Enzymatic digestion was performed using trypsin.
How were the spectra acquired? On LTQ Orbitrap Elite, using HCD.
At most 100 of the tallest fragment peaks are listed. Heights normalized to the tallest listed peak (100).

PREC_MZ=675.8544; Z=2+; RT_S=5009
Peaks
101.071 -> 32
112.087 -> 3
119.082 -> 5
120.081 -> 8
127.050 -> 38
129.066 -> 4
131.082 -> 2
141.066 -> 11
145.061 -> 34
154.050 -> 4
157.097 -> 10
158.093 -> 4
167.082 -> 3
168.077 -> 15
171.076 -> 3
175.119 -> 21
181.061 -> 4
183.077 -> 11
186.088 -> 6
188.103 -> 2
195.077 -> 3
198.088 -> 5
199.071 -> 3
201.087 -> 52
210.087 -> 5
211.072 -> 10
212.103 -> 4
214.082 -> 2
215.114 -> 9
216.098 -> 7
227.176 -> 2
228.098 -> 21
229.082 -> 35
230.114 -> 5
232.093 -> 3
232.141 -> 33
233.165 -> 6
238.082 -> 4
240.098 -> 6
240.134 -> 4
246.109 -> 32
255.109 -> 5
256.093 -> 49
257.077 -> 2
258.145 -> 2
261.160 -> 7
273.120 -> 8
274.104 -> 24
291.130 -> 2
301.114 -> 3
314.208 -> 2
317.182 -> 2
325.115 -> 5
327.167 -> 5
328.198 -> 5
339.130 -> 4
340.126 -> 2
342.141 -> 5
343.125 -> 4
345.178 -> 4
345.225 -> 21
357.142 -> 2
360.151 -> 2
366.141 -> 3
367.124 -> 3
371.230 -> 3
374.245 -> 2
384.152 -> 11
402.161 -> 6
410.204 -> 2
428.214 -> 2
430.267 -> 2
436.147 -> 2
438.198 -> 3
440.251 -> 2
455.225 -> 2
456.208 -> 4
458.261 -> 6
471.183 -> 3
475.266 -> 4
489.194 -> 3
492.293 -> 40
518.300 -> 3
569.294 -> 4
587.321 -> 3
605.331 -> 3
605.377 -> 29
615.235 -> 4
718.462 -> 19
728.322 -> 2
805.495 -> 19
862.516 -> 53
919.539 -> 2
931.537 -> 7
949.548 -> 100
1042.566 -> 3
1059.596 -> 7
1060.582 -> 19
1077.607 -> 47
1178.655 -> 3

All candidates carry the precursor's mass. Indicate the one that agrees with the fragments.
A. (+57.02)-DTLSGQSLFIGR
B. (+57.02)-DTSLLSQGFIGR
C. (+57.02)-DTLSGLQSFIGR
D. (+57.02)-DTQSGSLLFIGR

(+57.02)-DTQSGSLLFIGR, listed as D. Matching the b and y ions to the spectrum gives 8 for A, 7 for B, 7 for C and 14 for D.

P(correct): 85%
Alternative assignments: D(+57.02)TQSGSLLFIGR 5%
Assigned peaks (top candidate): 949.548 y9; 862.516 y8; 256.093 b2-H2O; 1077.607 y10; 492.293 y4; 145.061 a1; 232.141 y2; 246.109 a2; 101.071 Q immonium; 605.377 y5; 274.104 b2; 175.119 y1; 345.225 y3; 805.495 y7; 718.462 y6; 1060.582 y10-NH3; 384.152 b3-H2O; 215.114 y2-NH3; 273.120 QSG internal; 120.081 F immonium; 931.537 y9-H2O; 216.098 QS internal; 261.160 LF internal; 1059.596 y10-H2O; 233.165 LF-CO internal; 402.161 b3; 328.198 y3-NH3; 230.114 TQ internal; 255.109 QSG-H2O internal; 198.088 QS-H2O internal; 475.266 y4-NH3; 345.178 SGSL internal; 212.103 TQ-H2O internal; 240.134 GSL-H2O internal; 158.093 y1-NH3; 615.235 b6-H2O; 112.087 R-NH3 immonium; 232.093 SGS internal; 489.194 b4; 371.230 GSLL internal; 471.183 b4-H2O; 1178.655 y11; 258.145 GSL internal; 227.176 LL internal; 214.082 SGS-H2O internal; 188.103 QS-CO internal; 374.245 LLF internal; 314.208 SLL internal; 360.151 QSGS internal; 728.322 b7-H2O